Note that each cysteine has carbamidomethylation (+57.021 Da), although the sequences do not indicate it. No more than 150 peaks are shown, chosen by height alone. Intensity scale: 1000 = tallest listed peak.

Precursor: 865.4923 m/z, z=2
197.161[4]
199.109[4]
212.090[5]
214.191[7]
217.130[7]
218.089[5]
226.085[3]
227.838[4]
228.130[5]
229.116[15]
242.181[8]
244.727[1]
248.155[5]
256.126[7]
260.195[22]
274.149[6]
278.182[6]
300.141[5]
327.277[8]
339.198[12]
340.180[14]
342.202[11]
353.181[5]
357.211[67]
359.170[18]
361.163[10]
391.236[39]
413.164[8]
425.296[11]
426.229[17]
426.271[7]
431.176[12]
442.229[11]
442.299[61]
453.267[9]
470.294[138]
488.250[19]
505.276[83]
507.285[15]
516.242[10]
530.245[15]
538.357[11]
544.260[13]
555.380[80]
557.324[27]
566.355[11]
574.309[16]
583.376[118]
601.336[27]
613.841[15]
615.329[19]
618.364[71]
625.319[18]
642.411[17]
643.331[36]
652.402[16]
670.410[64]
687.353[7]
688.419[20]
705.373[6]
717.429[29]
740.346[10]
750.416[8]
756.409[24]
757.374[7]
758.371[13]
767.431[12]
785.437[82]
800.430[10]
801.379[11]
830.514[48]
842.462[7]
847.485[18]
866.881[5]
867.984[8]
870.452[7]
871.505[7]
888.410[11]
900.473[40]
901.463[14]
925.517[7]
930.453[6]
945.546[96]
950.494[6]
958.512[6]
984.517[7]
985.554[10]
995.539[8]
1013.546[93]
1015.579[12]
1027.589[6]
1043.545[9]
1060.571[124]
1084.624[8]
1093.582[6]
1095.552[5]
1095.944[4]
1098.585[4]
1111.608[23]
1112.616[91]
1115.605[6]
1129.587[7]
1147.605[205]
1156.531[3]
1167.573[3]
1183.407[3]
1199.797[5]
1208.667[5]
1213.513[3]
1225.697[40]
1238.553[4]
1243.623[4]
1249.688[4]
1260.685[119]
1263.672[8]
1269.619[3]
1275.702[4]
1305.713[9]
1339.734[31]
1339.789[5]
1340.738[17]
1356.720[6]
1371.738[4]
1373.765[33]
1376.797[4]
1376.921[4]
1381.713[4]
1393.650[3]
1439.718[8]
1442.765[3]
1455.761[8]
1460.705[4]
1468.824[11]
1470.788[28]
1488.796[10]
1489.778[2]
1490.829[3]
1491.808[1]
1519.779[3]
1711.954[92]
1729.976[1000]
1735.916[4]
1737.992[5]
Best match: KLDILSN(+0.98)DLVINMLK, 0.99
Modifications: deamidation on N7
Chemical formula: C77H136N18O24S
Theoretical neutral mass: 1728.9696 Da
Intensity explained: 79%
Neutral mass: 1728.970 Da
Annotated peaks: 260.20 = y2 +LK, 391.24 = y3 +M, 505.28 = y4 +N, 618.36 = y5 +I, 717.43 = y6 +V, 830.51 = y7 +L, 945.55 = y8 +D, 1060.57 = y9 +N(+0.98), 1147.61 = y10 +S, 574.31 = y10^2+, 1260.69 = y11 +L, 1373.77 = y12 +I, 1488.80 = y13 +D, 242.18 = b2 +KL, 357.21 = b3 +D, 470.29 = b4 +I, 583.38 = b5 +L, 670.41 = b6 +S, 785.44 = b7 +N(+0.98), 900.47 = b8 +D, 1013.55 = b9 +L, 507.29 = b9^2+, 1112.62 = b10 +V, 1225.70 = b11 +I, 1339.73 = b12 +N, 1470.79 = b13 +M, 488.25 = y4-NH3, 601.34 = y5-NH3, 1043.55 = y9-NH3, 1129.59 = y10-H2O, 1356.72 = y12-NH3, 339.20 = b3-H2O, 340.18 = b3-NH3, 453.27 = b4-NH3, 566.36 = b5-NH3, 652.40 = b6-H2O, 767.43 = b7-H2O, 442.23 = b8-NH3^2+, 995.54 = b9-H2O, 1208.67 = b11-NH3, 214.19 = a2, 442.30 = a4, 555.38 = a5, 985.55 = a9, 1084.62 = a10, 1729.98 = precursor, 229.12 = internal-LD, 342.20 = internal-LDI, 431.18 = internal-LSN(+0.98)D, 1340.74 = b12 isotope

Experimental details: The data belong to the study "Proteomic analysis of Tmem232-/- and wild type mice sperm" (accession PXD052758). Material from Mus musculus was analysed. Proteins were proteolysed with trypsin. Run on timsTOF Pro. Charge deconvolution was applied to those fragments whose charge was readable.